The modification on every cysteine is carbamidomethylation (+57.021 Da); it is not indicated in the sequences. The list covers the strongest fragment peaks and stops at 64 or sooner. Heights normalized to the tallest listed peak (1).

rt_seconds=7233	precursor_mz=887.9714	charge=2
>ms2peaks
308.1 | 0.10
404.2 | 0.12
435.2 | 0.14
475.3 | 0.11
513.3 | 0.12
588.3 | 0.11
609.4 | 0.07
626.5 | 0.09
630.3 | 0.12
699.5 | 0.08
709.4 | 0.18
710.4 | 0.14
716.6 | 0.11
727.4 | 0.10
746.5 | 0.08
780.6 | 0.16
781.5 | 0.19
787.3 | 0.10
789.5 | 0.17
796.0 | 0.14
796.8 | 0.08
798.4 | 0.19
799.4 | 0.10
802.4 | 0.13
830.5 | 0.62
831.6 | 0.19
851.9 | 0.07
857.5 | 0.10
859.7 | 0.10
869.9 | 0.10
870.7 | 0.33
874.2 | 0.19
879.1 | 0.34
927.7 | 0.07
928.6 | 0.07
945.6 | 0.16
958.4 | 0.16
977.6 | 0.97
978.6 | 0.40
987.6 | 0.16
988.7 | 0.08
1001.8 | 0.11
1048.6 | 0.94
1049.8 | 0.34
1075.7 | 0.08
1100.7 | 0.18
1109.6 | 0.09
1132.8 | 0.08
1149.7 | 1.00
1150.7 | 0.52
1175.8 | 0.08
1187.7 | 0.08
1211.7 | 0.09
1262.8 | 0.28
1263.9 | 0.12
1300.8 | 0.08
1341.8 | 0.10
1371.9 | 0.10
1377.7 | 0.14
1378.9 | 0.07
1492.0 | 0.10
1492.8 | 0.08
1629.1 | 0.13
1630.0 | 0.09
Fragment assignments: 404.2 y_4, 475.3 y_5, 513.3 b_5, 588.3 y_6, 609.4 b_6-NH3, 626.5 b_6, 699.5 a_7 or y_7-NH3, 709.4 b_7-H2O, 716.6 y_7, 727.4 b_7, 746.5 y_14 2+, 780.6 b_8-H2O, 781.5 b_8-NH3, 796.0 y_15 2+, 798.4 b_8, 799.4 b_8 M+1, 830.5 y_8, 831.6 y_8 M+1, 879.1 prec-H2O 2+, 927.7 b_9-H2O, 928.6 b_9-NH3, 945.6 b_9, 977.6 y_9, 978.6 y_9 M+1, 1048.6 y_10, 1049.8 y_10 M+1, 1132.8 y_11-NH3, 1149.7 y_11, 1150.7 y_11 M+1, 1187.7 b_11, 1262.8 y_12, 1263.9 y_12 M+1, 1300.8 b_12, 1371.9 b_13, 1377.7 y_13, 1378.9 y_13 M+1
Interpretation: LAVNDLTAFNQLADAAK, 0.99
Mods: none | Chemical formula: C78H127N21O26 | Precursor error: +1.2 ppm | Share of listed intensity explained: 72% | Cleavages seen: 12 of 16 | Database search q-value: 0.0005 | Organism: Bacillus subtilis | Residues whose order the peaks leave open: L1-A2, D14-K17

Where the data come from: In terms of species, the sample is from Bacillus subtilis subsp. subtilis str. 168. Recorded for this sample: strain: 168 trp+; material: cells; extract: trypsin digest; method: LTQ Orbitrap Elite, CID. Digestion protease: trypsin. The experiment used CID for fragmentation. Fragment tolerance: 0.5 m/z.